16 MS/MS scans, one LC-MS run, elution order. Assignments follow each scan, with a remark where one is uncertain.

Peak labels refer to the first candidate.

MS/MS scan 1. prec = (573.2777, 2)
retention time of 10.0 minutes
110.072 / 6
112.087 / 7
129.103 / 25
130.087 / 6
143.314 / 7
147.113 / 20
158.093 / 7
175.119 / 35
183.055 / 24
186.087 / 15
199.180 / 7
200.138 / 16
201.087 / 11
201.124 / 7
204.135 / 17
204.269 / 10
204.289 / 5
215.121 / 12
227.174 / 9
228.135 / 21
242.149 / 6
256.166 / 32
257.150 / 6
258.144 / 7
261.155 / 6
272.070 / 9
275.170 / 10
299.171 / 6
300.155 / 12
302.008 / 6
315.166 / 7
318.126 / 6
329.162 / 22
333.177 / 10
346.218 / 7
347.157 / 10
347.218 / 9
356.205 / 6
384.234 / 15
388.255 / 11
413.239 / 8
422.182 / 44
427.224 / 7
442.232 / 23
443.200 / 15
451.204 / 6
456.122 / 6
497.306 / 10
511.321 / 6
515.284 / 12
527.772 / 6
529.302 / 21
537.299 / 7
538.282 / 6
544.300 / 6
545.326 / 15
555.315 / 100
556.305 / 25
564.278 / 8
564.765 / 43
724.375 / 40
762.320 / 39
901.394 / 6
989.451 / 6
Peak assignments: {"y3": 422.18, "prec-NH3(2+)": 564.77, "b6": 724.38, "y6": 762.32, "y1": 175.12, "b2": 228.14, "a2": 200.14, "b3": 384.23, "prec-H2O(2+)": 564.28, "imm(R-NH3)": 112.09, "y1-NH3": 158.09, "y7-NH3(2+)": 451.20, "y2-NH3": 318.13, "y7-NH3": 901.39}
Plausible peptides:
1) NLRPQDSC(+57.02)R [tentative]

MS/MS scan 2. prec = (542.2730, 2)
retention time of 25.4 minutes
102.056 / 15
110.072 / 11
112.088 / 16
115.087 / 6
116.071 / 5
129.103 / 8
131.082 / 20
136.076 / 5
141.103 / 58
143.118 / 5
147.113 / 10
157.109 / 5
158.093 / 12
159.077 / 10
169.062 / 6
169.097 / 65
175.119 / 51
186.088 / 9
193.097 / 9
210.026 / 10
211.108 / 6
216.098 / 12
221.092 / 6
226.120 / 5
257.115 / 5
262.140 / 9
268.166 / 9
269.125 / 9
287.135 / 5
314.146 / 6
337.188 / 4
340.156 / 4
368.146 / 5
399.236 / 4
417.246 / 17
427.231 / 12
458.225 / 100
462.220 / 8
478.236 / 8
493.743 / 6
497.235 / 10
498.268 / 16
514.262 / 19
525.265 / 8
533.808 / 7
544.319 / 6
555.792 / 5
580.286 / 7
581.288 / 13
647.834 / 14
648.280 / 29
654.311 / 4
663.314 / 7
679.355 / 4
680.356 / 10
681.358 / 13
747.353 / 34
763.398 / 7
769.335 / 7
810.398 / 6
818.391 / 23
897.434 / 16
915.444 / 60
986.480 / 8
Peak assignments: no ion series assigned
Plausible peptides: unidentified

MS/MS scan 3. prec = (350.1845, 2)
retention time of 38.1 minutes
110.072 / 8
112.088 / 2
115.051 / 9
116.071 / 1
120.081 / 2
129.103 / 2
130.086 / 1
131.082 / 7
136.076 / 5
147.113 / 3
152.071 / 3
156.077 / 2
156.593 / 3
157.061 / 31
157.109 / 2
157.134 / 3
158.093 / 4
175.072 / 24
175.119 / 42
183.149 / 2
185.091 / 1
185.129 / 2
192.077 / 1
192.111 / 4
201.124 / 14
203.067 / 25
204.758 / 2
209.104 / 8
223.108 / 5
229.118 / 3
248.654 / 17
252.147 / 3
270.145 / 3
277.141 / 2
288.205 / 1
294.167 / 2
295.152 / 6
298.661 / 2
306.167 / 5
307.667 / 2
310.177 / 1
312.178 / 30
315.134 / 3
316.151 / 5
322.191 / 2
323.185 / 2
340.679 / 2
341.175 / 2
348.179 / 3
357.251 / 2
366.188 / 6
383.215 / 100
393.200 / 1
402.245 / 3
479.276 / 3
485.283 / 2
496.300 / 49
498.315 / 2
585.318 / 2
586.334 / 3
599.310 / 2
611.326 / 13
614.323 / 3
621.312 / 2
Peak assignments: no ion series assigned
Plausible peptides: no peptide assigned

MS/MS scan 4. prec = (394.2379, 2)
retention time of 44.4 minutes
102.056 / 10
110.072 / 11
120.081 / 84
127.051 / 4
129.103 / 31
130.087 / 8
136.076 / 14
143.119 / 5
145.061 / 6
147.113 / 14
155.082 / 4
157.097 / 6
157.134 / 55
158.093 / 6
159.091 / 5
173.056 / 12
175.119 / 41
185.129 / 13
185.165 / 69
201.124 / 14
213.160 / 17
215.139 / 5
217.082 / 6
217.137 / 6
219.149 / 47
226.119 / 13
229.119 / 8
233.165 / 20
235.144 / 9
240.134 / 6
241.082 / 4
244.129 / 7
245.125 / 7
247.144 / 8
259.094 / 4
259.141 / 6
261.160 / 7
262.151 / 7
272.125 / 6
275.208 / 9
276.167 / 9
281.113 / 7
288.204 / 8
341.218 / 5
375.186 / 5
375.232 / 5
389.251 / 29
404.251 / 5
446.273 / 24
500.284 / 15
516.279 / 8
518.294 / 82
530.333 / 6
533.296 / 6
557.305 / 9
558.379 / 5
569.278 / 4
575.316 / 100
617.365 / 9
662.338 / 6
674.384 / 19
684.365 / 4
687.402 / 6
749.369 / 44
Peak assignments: {"y5": 575.32, "a2": 185.17, "y1": 175.12, "y4": 446.27, "y6": 674.38, "b2": 213.16, "imm(E)": 102.06, "y5-H2O": 557.31, "y2-NH3": 245.13, "y2": 262.15, "y1-NH3": 158.09, "y3": 375.23}
Plausible peptides:
1) LVEAISR [good]
Theoretical neutral mass: 786.4600 Da
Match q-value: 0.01
Likely interfering peptide: DGVELTR [z=2] - b2 173.06, b3 272.13, y2 276.17, y3 389.25, y4 518.29, y5 617.37

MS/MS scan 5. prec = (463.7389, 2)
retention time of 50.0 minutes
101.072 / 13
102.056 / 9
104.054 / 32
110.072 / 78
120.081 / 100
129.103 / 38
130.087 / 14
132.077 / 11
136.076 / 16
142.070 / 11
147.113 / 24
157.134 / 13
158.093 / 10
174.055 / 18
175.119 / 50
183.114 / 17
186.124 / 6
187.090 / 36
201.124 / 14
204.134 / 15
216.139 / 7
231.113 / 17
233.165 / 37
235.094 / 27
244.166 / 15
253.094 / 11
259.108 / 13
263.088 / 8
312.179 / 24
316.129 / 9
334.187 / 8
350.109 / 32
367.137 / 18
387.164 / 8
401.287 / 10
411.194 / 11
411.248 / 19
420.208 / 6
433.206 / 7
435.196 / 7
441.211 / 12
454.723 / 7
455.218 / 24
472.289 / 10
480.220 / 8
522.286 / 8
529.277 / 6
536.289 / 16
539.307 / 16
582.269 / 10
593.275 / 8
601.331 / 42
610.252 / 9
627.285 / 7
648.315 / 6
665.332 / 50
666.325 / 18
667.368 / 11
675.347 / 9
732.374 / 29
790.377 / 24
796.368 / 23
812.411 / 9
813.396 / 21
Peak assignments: {"y1-H2O": 129.10, "y1": 147.11, "prec-NH3(2+)": 455.22, "b9": 666.33, "y2": 204.13, "y1-NH3": 130.09, "b7": 480.22, "b9-H2O": 648.32, "y2-H2O": 186.12}
Plausible peptides:
1) GPGPGGGVSGGK [tentative]
2) LSEDGLHR [speculative]

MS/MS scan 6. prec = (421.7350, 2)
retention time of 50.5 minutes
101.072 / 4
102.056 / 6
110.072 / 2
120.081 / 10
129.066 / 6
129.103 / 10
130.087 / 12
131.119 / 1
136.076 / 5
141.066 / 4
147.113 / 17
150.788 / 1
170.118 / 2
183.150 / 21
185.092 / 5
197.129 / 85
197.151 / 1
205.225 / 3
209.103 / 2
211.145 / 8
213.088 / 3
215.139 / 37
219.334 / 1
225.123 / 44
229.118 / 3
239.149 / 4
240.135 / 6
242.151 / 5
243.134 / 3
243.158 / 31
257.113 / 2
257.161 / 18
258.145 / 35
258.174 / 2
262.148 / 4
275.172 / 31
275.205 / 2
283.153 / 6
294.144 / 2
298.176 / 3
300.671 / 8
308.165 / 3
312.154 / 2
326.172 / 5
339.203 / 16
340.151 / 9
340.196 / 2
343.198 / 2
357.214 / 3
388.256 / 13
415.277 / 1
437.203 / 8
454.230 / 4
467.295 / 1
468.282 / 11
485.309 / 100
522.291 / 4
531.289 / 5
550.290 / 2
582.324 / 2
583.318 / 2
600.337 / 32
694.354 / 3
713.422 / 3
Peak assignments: {"y4": 485.31, "b2-H2O": 225.12, "a2": 215.14, "y2-NH3": 258.15, "y5": 600.34, "y4(2+)": 243.16, "y2": 275.17, "int. PI-CO": 183.15, "y2-H2O": 257.16, "y1": 147.11, "int. PIQ": 339.20, "y3": 388.26, "y1-NH3": 130.09, "y4-NH3": 468.28, "y1-H2O": 129.10, "b3-H2O": 340.15, "b4-H2O": 437.20, "y5(2+)": 300.67, "int. PI": 211.15, "a1": 102.06, "int. IQ": 242.15, "int. DP-CO": 185.09, "int. LDP": 326.17, "int. DPIQ": 454.23, "imm(Q)": 101.07, "int. LD": 229.12, "y6(2+)": 357.21, "int. DP": 213.09, "y6": 713.42, "b2": 243.13, "y5-H2O": 582.32, "b5-H2O": 550.29, "y4-H2O": 467.30}
Plausible peptides:
1) ELDPIQK [good]
Theoretical neutral mass: 841.4545 Da
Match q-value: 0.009

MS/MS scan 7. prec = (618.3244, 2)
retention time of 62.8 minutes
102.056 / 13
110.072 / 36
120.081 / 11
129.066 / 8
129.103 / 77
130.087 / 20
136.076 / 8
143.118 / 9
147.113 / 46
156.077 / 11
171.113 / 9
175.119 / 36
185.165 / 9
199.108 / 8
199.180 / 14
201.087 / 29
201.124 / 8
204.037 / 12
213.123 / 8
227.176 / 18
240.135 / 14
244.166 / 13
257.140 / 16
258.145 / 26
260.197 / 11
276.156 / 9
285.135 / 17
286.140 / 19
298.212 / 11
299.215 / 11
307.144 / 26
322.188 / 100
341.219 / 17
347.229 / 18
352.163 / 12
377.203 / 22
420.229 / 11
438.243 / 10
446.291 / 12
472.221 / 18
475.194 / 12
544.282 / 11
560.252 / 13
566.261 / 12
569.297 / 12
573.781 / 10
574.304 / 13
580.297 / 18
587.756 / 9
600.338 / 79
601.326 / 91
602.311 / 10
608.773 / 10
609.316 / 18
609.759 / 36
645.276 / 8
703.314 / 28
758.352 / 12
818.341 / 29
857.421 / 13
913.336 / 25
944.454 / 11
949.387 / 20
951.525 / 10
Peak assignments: no ion series assigned
Plausible peptides: unassigned

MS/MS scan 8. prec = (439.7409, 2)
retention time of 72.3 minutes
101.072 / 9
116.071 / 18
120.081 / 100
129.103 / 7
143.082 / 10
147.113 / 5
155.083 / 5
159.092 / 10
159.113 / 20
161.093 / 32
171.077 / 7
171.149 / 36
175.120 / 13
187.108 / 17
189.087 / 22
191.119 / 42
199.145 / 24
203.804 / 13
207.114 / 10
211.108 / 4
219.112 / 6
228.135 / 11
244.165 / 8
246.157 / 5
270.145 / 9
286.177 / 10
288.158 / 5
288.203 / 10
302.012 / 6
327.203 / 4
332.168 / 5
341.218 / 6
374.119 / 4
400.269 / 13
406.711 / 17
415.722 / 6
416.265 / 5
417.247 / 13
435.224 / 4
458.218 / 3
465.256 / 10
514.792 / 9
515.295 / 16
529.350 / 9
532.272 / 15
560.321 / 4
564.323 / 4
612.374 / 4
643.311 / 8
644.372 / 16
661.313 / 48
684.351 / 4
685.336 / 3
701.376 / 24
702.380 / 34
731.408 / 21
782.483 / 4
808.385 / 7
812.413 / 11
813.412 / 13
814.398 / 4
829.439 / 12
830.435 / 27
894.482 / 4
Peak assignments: {"imm(F)": 120.08, "y6": 731.41, "y5": 644.37, "y1": 175.12, "y2": 288.20, "a2": 207.11, "imm(Q)": 101.07, "y4": 529.35, "y3": 416.27}
Plausible peptides:
1) FSDIQIR [good]
Theoretical neutral mass: 877.4658 Da
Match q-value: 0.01
Likely interfering peptide: TSVVVQWDRPK [z=3] - y1 147.11, b2 189.09, y2 244.17, b3 288.16, y3 400.27, y4 515.30, y5 701.38, y6 829.44

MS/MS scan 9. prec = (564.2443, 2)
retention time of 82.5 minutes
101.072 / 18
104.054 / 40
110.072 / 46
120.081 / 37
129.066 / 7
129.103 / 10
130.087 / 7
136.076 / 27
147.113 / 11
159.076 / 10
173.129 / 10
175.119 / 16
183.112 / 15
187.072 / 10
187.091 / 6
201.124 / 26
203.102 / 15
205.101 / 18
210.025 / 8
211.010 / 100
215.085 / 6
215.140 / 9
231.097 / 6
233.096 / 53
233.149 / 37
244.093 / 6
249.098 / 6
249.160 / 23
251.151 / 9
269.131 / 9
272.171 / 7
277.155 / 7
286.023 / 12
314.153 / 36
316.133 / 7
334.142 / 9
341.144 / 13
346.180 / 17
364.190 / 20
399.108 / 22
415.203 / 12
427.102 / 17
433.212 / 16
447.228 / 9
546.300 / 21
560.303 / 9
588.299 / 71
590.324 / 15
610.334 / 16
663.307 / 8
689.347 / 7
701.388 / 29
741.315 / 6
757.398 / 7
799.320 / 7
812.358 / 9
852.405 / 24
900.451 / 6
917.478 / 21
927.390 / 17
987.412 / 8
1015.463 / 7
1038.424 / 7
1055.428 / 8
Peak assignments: no ion series assigned
Plausible peptides: unassigned

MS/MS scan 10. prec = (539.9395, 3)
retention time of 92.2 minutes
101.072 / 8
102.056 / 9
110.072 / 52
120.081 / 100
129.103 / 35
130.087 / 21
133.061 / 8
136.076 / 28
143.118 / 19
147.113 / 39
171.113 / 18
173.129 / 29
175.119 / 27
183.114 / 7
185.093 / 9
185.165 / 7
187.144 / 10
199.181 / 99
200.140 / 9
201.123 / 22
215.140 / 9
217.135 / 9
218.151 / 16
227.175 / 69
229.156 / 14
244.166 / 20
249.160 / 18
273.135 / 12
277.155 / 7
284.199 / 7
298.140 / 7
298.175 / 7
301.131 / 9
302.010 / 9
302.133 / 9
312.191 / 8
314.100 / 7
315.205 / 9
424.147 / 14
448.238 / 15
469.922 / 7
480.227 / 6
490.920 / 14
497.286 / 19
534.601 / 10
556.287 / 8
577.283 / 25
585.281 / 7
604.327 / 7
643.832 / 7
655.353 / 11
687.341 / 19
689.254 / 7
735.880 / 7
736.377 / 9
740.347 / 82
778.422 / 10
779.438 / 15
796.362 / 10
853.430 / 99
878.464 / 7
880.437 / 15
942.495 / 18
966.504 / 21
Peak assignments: no ion series assigned
Plausible peptides: no peptide assigned

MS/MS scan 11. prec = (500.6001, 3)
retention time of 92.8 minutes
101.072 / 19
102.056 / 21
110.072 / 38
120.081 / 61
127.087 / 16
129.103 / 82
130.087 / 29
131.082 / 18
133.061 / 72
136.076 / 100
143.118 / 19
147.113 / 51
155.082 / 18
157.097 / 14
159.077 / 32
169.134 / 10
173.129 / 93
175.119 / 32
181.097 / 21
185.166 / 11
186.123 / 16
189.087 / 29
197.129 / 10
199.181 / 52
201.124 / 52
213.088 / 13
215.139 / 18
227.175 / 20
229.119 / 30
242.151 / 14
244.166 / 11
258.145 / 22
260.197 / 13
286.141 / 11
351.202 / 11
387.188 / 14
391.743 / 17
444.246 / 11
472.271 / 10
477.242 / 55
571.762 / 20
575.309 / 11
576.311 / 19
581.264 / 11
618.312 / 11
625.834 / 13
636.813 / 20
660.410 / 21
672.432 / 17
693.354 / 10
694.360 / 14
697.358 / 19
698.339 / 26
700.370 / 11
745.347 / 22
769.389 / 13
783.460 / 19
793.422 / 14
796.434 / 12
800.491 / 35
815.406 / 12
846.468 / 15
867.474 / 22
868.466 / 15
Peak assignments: {"imm(Y)": 136.08, "y1-H2O": 129.10, "y1": 147.11, "imm(H)": 110.07, "y1-NH3": 130.09, "y8": 867.47, "imm(E)": 102.06, "imm(Q)": 101.07, "y6": 697.36, "y7": 796.43}
Plausible peptides:
1) YQDLLAVEHQGVK [fair]
2) LLIQEFHSSPAEK at M+1 [speculative]

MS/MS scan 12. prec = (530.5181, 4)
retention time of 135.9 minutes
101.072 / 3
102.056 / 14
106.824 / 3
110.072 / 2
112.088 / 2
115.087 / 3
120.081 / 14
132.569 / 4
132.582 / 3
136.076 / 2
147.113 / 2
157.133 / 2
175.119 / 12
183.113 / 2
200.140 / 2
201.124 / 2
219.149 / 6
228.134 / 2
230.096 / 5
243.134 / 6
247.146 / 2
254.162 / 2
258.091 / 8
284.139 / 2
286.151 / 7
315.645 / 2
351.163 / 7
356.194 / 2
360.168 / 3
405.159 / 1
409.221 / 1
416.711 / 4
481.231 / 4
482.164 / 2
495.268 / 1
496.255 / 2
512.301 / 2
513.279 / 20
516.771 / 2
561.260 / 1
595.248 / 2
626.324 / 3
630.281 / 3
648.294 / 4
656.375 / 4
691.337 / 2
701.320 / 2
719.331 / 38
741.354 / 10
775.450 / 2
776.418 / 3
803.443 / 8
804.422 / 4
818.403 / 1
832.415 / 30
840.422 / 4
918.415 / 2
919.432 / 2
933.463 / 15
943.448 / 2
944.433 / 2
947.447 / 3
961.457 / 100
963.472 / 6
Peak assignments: no ion series assigned
Plausible peptides: no peptide assigned

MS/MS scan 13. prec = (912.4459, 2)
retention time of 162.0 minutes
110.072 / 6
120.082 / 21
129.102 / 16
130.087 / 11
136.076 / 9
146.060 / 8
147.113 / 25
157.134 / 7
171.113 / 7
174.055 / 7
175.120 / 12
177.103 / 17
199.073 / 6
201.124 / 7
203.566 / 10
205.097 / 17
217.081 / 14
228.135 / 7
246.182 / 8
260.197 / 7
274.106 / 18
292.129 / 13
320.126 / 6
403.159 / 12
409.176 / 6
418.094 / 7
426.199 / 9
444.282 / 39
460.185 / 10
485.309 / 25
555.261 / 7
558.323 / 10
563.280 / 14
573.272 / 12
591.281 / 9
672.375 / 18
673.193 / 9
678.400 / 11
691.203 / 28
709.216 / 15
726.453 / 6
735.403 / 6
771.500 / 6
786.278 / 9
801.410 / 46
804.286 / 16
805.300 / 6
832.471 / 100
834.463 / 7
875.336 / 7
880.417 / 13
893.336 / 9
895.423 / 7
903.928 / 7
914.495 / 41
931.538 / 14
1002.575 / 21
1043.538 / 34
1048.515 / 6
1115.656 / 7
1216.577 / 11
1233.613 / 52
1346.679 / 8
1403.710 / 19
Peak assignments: no ion series assigned
Plausible peptides: no peptide assigned

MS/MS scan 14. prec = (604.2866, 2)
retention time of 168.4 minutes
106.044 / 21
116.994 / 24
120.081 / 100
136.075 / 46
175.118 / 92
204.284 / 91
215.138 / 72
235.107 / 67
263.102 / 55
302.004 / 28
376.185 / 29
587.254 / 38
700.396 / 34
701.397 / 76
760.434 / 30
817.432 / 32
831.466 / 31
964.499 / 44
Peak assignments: no ion series assigned
Plausible peptides: no peptide assigned

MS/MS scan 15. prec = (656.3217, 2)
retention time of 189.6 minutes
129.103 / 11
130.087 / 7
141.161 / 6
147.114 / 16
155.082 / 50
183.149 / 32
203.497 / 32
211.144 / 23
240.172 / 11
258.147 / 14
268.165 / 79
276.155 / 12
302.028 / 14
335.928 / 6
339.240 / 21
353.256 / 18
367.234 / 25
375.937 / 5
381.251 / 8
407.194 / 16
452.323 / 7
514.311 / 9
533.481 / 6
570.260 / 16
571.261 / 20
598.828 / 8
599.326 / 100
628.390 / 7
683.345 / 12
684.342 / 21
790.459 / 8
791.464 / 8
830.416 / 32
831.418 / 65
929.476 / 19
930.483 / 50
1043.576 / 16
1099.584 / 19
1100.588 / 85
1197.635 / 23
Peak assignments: no ion series assigned
Plausible peptides: unidentified

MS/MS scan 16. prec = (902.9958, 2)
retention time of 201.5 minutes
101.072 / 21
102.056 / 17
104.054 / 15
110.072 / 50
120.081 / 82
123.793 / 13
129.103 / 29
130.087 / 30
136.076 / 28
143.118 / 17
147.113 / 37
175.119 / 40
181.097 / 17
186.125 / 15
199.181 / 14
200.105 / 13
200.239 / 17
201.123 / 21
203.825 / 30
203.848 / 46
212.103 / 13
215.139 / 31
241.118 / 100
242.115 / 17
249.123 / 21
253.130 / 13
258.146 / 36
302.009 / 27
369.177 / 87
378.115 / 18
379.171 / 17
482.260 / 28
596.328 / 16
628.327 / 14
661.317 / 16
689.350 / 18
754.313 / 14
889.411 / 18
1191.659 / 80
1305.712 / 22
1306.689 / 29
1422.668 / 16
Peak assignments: no ion series assigned
Plausible peptides: no confident match

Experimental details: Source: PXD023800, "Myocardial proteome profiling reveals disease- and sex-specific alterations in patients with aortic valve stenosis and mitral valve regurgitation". The biological source of the sample is Homo sapiens. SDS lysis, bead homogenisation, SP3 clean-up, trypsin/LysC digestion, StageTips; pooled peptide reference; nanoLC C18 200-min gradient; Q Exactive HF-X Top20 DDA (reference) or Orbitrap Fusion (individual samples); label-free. Conditions of this sample: run type: pooled QC; method: Q Exactive HF-X, label-free data-dependent acquisition, unfractionated. The protein sample was treated with trypsin for digestion. Fragmentation: HCD.